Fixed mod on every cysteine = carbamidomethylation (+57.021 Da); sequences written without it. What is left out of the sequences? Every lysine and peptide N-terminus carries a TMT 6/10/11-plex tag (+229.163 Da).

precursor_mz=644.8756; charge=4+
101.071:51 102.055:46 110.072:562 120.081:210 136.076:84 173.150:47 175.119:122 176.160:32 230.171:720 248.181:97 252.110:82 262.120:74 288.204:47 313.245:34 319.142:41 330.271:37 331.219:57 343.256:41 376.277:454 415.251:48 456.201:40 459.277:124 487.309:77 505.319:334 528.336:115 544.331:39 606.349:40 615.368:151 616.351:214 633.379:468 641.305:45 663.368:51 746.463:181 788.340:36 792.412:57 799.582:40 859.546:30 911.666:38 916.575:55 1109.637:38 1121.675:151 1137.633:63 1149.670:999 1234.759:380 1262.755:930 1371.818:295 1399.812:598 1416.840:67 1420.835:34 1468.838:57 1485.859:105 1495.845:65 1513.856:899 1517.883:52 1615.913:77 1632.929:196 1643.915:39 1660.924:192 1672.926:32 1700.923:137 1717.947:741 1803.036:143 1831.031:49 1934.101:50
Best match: TQFGEKIHNFGLIQEK (99%)
Calculated mass: 2575.4731 Da | Intensity explained: 88% | Cleavages seen: 15 of 15 | Taxon: Homo sapiens | Order taken from the database: none
Fragment annotation:
101.071 51 imm. Q
102.055 46 imm. E
110.072 562 imm. H
120.081 210 imm. F
136.076 84 unknown
173.150 47 unknown
175.119 122 unknown
176.160 32 unknown
230.171 720 whole tag
248.181 97 unknown
252.110 82 internal HN
262.120 74 internal NF
288.204 47 unknown
313.245 34 unknown
319.142 41 internal NFG
330.271 37 unknown
331.219 57 b1
343.256 41 unknown
376.277 454 y1
415.251 48 unknown
456.201 40 internal HNFG
459.277 124 b2
487.309 77 y2-H2O
505.319 334 y2
528.336 115 unknown
544.331 39 internal GEK
606.349 40 b3
615.368 151 y3-H2O
616.351 214 y3-NH3
633.379 468 y3
641.305 45 unknown
663.368 51 b4
746.463 181 y4
788.340 36 unknown
792.412 57 b5
799.582 40 unknown
859.546 30 y5
911.666 38 unknown
916.575 55 y6
1109.637 38 unknown
1121.675 151 a6
1137.633 63 unknown
1149.670 999 b6
1234.759 380 a7
1262.755 930 b7
1371.818 295 a8
1399.812 598 b8
1416.840 67 unknown
1420.835 34 unknown
1468.838 57 unknown
1485.859 105 a9
1495.845 65 b9-H2O
1513.856 899 b9
1517.883 52 unknown
1615.913 77 unknown
1632.929 196 a10
1643.915 39 unknown
1660.924 192 b10
1672.926 32 unknown
1700.923 137 b11-NH3
1717.947 741 b11
1803.036 143 a12
1831.031 49 b12
1934.101 50 unknown

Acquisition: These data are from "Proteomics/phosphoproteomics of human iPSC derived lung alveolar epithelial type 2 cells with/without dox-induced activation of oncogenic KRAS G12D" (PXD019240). Species sampled: Homo sapiens. Experimental condition: strain: iPSC line with NKX2-1 GFP and SFTPC tdTomato reporters; material: iPSC-derived alveolar epithelial type 2 cells; genotype: doxycycline-inducible KRAS G12D in AAVS1; extract: whole proteome; tmt mix: doxycycline vs vehicle. The enzyme used for digestion was trypsin. MS instrument: Q Exactive HF-X. The peak lists were processed by MaxQuant, which moves fragments of known charge to their 1+ m/z.